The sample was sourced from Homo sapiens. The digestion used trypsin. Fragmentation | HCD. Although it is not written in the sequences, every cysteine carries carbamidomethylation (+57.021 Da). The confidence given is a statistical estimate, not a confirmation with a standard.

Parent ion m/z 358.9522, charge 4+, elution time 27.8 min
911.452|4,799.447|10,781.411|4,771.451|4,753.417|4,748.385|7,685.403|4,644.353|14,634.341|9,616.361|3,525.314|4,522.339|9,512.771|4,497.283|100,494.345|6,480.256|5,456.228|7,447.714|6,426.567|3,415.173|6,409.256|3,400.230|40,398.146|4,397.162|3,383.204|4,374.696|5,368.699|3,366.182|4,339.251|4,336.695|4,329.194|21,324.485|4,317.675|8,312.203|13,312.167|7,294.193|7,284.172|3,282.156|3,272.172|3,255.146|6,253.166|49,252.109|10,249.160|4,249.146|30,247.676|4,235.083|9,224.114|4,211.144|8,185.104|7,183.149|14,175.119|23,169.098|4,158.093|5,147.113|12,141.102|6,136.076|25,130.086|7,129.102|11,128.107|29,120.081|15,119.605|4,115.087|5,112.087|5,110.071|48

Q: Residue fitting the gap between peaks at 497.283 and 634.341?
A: It works out to 137.058, which fits histidine (H) (residue mass 137.059).

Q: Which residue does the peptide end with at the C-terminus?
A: Arginine, R.

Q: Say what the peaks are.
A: imm(H) at 110.071 | imm(R-NH3) at 112.087 | a(1) at 128.107 | imm(Y) at 136.076 | int. PA-CO at 141.102 | y(1)-NH3 at 158.093 | int. PA at 169.098 | y(1) at 175.119 | int. PL-CO at 183.149 | int. PL at 211.144 | int. NH-CO at 224.114 | y(5)++ at 249.146 | int. NH at 252.109 | y(2)-NH3 at 255.146 | y(2) at 272.172 | b(2)-H2O at 294.193 | y(3)-NH3 at 312.167 | b(2) at 312.203 | y(6)++ at 317.675 | y(3) at 329.194 | y(7)-NH3++ at 366.182 | y(7)++ at 374.696 | y(4)-NH3 at 383.204 | y(4) at 400.230 | b(3) at 409.256 | int. YNH at 415.173 | y(11)+++ at 426.567 | y(8)-NH3++ at 447.714 | y(8)++ at 456.228 | y(5)-NH3 at 480.256 | a(4) at 494.345 | y(5) at 497.283 | y(9)++ at 512.771 | b(4) at 522.339 | y(6) at 634.341 | b(5) at 685.403 | y(7) at 748.385 | a(6) at 771.451 | b(6) at 799.447 | y(8) at 911.452

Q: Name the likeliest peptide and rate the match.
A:
1) (+42.01)-LRPLYNHPAGPR 0.99